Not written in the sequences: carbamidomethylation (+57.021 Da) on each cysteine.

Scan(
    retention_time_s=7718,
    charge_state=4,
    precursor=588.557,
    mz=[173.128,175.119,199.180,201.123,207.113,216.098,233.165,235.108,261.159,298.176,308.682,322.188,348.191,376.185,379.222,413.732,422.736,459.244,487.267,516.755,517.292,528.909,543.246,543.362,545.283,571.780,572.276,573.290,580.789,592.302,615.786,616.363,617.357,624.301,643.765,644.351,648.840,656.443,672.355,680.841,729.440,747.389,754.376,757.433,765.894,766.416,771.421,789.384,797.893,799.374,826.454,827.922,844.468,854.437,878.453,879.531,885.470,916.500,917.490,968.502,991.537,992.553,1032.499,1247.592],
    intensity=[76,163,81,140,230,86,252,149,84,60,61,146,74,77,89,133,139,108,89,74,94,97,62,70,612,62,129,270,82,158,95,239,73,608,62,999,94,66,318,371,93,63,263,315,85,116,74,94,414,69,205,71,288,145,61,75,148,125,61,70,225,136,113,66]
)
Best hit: RPGSFVLSFLSQM[Oxidation]NVVNHFR [99%]
Formula: C106H163N31O28S
Matched intensity: 82%
Backbone bonds with an ion: 15 of 19
Source protein: Ras GTPase-activating protein 1 (RASA1, P20936)
Position in protein: 212-231
Annotated peaks: 175.119: y1, 322.188: y2, 459.244: y3, 573.290: y4, 672.355: y5, 771.421: y6, 885.470: y7, 1032.499: y8, 516.755: y8^2+, 580.789: y9^2+, 1247.592: y10, 624.301: y10^2+, 680.841: y11^2+, 754.376: y12^2+, 797.893: y13^2+, 854.437: y14^2+, 545.283: b5, 644.351: b6, 757.433: b7, 379.222: b7^2+, 844.468: b8, 422.736: b8^2+, 991.537: b9, 572.276: y9-NH3^2+, 592.302: y10-CH4SO^2+, 615.786: y10-NH3^2+, 648.840: y11-CH4SO^2+, 765.894: y13-CH4SO^2+, 789.384: y13-NH3^2+, 968.502: y16-H2O^2+, 826.454: b8-H2O, 413.732: b8-H2O^2+, 487.267: b9-H2O^2+, 729.440: a7, 173.128: int(LS-CO), 201.123: int(LS), 207.113: int(SF-CO), 216.098: int(SQ), 233.165: int(FL-CO), 235.108: int(SF), 261.159: int(FL), 348.191: int(LSF)

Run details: The origin of the sample is Homo sapiens. Recorded for this sample: material: glioblastoma cell line cells. Acquired with HCD fragmentation.